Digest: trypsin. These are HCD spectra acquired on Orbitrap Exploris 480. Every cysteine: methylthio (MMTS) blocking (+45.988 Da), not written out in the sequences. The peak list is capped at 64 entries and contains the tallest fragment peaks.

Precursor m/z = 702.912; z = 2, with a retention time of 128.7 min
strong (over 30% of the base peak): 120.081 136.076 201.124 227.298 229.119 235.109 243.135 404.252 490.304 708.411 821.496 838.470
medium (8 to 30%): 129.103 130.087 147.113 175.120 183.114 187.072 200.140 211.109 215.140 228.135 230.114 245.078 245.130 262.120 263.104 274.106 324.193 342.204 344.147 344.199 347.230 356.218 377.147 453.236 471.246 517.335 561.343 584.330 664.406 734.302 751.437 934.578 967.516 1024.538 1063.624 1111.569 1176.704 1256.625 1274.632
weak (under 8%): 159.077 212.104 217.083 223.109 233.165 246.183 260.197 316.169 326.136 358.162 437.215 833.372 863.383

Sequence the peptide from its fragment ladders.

The uncharged mass of the precursor at m/z 702.912 (2+) is 1403.809 Da.

y ions: C-terminus first, starting mass water plus a proton (19.018):
y1 147.113: +128.095 = K
y2 246.183: +99.070 = V
y4 490.304: +244.121 = tentatively F + P, or L/I + M, order unknown
y5 561.343: +71.039 = A
y6 708.411: +147.068 = F
y7 821.496: +113.085 = L/I
y8 934.578: +113.082 = L/I
y9 1063.624: +129.046 = E
y10 1176.704: +113.080 = L/I
Whole peptide (MH+) minus the last y ion: 228.11 = tentatively D + L/I, or E + V, or M + P, order unknown

b ions, from the N-terminus, starting at a proton (1.007):
b2 229.119: +228.112 = tentatively D + L/I, or E + V, or M + P, order unknown
b3 342.204: +113.085 = L/I
b4 471.246: +129.042 = E
b5 584.330: +113.084 = L/I

What the steps support is (228.112 Da)LELLFA(244.121 Da)VK; they leave the rest open. Mass does not tell L from I, so L stands for either.

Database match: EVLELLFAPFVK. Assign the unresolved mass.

The gap of 228.112 is EV, calculated 228.111.
The gap of 244.121 is PF, calculated 244.121.
Peptide mass: 1403.806 Da (calculated).

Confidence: 0.99
Ion assignments:
147.11: y1+
246.18: y2+
490.30: y4+
561.34: y5+
708.41: y6+
821.50: y7+
934.58: y8+
1063.62: y9+
1176.70: y10+
229.12: b2+
342.20: b3+
471.25: b4+
584.33: b5+
129.10: y1-H2O+
130.09: y1-NH3+
211.11: b2-H2O+
324.19: b3-H2O+
453.24: b4-H2O+
201.12: a2+
316.17: internal FAP
344.20: internal PFV
356.22: internal LEL
120.08: imm. F